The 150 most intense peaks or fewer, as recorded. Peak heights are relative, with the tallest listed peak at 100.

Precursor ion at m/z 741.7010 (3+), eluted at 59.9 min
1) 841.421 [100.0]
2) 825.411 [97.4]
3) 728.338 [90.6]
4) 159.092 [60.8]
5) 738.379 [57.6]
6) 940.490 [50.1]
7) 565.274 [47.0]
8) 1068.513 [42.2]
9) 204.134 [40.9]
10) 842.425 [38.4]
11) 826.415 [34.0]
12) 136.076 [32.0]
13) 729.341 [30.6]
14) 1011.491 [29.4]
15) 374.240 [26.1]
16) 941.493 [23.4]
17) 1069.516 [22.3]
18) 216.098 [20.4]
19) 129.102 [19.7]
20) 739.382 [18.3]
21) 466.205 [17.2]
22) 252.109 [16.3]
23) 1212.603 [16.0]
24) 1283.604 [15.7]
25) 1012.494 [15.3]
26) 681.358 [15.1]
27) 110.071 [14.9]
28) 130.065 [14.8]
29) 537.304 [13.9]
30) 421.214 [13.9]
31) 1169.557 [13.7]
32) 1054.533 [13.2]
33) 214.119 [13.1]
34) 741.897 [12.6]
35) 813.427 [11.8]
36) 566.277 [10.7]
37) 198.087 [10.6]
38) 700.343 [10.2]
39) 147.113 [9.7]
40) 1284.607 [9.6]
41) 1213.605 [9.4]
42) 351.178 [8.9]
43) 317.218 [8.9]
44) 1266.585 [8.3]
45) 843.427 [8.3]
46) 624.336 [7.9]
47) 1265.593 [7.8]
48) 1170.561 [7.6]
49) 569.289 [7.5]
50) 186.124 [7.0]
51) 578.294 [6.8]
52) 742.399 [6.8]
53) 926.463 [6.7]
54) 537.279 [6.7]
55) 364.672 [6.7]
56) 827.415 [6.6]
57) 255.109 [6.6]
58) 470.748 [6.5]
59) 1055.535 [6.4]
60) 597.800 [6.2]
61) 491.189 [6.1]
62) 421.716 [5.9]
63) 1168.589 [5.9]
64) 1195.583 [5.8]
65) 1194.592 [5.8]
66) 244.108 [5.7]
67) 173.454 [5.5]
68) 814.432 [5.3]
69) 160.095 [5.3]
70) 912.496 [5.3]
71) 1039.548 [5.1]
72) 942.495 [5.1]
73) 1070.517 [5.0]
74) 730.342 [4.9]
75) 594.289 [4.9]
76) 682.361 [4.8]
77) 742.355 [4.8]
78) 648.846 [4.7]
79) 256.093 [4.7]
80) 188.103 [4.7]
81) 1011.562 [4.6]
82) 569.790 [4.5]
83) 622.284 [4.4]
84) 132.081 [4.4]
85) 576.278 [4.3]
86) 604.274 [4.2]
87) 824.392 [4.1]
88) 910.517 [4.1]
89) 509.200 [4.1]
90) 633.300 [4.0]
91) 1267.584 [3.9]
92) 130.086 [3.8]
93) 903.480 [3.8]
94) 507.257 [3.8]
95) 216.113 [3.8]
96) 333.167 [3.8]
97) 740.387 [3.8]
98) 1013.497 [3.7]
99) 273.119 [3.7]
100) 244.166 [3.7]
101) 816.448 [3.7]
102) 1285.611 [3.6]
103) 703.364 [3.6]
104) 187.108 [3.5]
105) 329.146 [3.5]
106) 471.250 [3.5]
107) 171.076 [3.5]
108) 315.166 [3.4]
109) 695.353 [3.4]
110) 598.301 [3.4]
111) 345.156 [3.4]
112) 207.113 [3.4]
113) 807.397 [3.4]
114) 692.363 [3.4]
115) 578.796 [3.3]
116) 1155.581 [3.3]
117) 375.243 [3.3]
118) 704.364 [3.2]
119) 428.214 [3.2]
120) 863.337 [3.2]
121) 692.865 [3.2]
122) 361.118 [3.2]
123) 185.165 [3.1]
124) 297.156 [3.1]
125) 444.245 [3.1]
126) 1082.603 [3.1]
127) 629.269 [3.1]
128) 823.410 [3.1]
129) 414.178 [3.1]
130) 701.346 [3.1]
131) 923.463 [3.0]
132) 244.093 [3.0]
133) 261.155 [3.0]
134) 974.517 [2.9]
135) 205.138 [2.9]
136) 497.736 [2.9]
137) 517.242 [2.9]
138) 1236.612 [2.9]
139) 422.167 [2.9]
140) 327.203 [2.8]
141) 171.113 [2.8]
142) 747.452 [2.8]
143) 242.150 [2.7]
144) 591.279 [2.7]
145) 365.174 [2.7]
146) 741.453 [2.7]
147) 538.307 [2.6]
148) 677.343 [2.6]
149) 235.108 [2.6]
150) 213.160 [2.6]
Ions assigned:
b7	841.421
y9	825.411
b6	728.338
W immonium	159.092
y8	738.379
b8	940.490
b5	565.274
y11	1068.513
y2	204.134
b7 isotope	842.425
y9 isotope	826.415
Y immonium	136.076
b6 isotope	729.341
y10	1011.491
y4	374.240
b8 isotope	941.493
y11 isotope	1069.516
int NT	216.098
y1-H2O	129.102
y8 isotope	739.382
b4	466.205
b2	252.109
b11	1212.603
y13	1283.604
y10 isotope	1012.494
y7	681.358
H immonium	110.071
y5	537.304
b7 2+	421.214
y12	1169.557
b9	1054.533
int NV	214.119
a7	813.427
b5 isotope	566.277
int NT-H2O	198.087
a6	700.343
y1	147.113
y13 isotope	1284.607
b11 isotope	1213.605
b3	351.178
y3	317.218
y13-NH3	1266.585
b7 2nd isotope	843.427
y6	624.336
y13-H2O	1265.593
y12 isotope	1170.561
b10-H2O 2+	569.289
y2-H2O	186.124
b10 2+	578.294
a5	537.279
b6 2+	364.672
y9 2nd isotope	827.415
int NTG-H2O	255.109
b8 2+	470.748
b9 isotope	1055.535
b11-H2O 2+	597.800
b7 2+ isotope	421.716
b11-NH3	1195.583
b11-H2O	1194.592
int GW	244.108
a7 isotope	814.432
W immonium isotope	160.095
a8	912.496
b8 2nd isotope	942.495
y11 2nd isotope	1070.517
b6 2nd isotope	730.342
y7 isotope	682.361
int NT-CO	188.103
b10-H2O 2+ isotope	569.790
y12-H2O 2+	576.278
b7-NH3	824.392
y13-H2O 2+	633.300
y13-NH3 isotope	1267.584
y1-NH3	130.086
int GW-CO	216.113
b3-H2O	333.167
y8 2nd isotope	740.387
y10 2nd isotope	1013.497
int NTG	273.119
y13 2nd isotope	1285.611
y2-NH3	187.108
int NVD	329.146
b8 2+ isotope	471.250
int VNT	315.166
b11-H2O 2+ isotope	598.301
int TGW	345.156
y9-H2O	807.397
b10 2+ isotope	578.796
b10	1155.581
y4 isotope	375.243
int NVDV	428.214
int LV-CO	185.165
int VNT-H2O	297.156
b7-H2O	823.410
a6 isotope	701.346
b8-NH3	923.463
y2 isotope	205.138
y10-NH3 2+	497.736
int LVN	327.203
int GI	171.113
b6 2+ isotope	365.174
y5 isotope	538.307
int LV	213.160
Top candidate: HNVDVYLVNTGWSGGSYGIGK - 0.99
Calculated mass: 2222.0756 Da
Bonds covered: 19 of 20
Protein: Phosphoenolpyruvate carboxykinase (ATP) (pckA, A0AA86AKD5)
Position in protein: 415-435
Order taken from the database: H1-N2

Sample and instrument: Species in the dataset: Sulfurospirillum multivorans and Sulfurospirillum cavolei NBRC 109482. Sample conditions: material: cells; extract: crude extract, short SDS gel cleanup. Protease for the digest: trypsin. Fragmentation was carried out by HCD, with Orbitrap Fusion as the instrument.